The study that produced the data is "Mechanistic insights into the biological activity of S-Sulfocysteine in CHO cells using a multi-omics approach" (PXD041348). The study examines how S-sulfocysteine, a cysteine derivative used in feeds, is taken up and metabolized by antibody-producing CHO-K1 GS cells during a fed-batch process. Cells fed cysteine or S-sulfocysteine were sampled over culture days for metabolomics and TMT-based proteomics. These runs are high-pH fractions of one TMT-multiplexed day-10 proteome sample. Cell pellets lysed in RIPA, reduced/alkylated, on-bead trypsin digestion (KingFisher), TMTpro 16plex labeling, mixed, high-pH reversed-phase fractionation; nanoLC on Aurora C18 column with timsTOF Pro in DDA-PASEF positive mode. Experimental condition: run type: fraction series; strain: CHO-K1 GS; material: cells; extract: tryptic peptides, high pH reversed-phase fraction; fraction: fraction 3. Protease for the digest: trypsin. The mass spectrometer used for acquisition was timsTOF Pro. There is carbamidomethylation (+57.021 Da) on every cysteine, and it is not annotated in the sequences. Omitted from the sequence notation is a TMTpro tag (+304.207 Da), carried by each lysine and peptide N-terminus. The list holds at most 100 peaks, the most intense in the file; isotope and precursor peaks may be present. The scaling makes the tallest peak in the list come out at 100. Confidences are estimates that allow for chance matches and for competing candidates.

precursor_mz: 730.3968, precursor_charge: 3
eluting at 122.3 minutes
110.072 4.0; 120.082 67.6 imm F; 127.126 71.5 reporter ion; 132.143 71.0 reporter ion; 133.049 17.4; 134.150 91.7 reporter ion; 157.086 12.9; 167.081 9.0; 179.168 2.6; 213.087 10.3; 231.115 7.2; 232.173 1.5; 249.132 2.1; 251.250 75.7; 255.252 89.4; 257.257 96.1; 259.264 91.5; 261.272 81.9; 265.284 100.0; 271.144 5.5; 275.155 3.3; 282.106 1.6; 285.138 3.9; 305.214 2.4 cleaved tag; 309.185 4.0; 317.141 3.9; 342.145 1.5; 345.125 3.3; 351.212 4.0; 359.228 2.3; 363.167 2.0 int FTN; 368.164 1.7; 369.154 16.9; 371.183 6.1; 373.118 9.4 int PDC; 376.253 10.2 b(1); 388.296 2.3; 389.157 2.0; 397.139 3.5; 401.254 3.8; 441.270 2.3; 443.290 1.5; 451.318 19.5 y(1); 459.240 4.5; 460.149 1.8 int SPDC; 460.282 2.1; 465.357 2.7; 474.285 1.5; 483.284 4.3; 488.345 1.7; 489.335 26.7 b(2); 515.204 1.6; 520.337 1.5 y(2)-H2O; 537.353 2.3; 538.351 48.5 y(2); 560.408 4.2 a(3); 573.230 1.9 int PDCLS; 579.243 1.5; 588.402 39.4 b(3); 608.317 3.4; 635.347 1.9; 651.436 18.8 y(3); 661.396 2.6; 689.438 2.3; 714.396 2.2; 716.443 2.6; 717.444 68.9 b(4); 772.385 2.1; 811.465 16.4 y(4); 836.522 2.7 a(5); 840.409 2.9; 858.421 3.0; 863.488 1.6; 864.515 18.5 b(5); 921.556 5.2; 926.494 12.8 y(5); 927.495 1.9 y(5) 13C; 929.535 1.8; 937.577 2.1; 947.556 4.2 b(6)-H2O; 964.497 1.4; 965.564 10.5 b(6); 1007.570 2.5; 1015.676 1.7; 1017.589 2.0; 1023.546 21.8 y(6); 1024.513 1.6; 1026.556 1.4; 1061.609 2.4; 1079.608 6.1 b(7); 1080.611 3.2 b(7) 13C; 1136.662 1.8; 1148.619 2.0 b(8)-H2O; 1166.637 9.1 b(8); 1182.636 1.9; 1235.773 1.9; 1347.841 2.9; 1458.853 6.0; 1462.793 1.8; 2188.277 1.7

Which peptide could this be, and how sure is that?
ALVEFTNSPDCLSK - 99%

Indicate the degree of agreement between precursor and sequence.
Calculated m/z 730.3971 implies an error of -0.4 ppm.

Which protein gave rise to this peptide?
Exportin-7 isoform X2 (Xpo7, A0A9J7HD08), residues 33 to 46; the same sequence is also encoded elsewhere (other genes: 3).